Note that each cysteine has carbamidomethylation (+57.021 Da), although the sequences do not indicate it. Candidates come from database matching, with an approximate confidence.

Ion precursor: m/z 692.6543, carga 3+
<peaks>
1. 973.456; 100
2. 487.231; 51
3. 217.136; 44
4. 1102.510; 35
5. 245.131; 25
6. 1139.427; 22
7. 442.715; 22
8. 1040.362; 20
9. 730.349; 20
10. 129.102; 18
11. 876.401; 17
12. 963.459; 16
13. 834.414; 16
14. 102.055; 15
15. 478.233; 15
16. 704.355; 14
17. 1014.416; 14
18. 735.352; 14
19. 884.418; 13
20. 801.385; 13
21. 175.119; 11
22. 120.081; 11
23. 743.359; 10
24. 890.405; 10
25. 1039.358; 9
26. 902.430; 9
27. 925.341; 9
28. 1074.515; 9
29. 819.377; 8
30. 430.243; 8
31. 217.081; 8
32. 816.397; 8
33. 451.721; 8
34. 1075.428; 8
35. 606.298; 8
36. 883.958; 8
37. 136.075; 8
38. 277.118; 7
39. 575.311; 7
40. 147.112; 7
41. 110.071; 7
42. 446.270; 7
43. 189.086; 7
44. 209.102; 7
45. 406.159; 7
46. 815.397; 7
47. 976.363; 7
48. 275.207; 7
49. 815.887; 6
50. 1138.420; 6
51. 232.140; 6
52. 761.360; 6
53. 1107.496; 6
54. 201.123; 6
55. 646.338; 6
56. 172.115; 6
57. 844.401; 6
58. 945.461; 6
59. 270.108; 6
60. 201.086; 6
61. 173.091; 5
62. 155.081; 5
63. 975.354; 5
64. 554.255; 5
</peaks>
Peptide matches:
1. (-17.03)-QMVDKDGQEVEVSEEDKK 90%
Mods: cyclisation to pyroglutamate on the N-terminus
Elemental formula: C85H138N22O36S
Calculated mass: 2074.9365 Da
Backbone bonds with an ion: 6 of 17
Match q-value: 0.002
Observed mass: 2074.941 Da
Residues whose order the peaks leave open: Q1-E9, S13-D16
What each peak is: 147.112: y1 | 275.207: y2 | 735.352: y6 | 834.414: y7 | 963.459: y8 | 1014.416: b9 | 129.102: y1-H2O | 801.385: y14-H2O^2 | 102.055: immonium E

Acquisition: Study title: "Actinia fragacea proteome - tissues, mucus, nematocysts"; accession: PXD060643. The origin of the sample is Actinia fragacea. The sample: material: nematocysts; extract: SDT buffer protein extract, trypsin digest. Digestion was done with trypsin. Acquired on Q Exactive HF.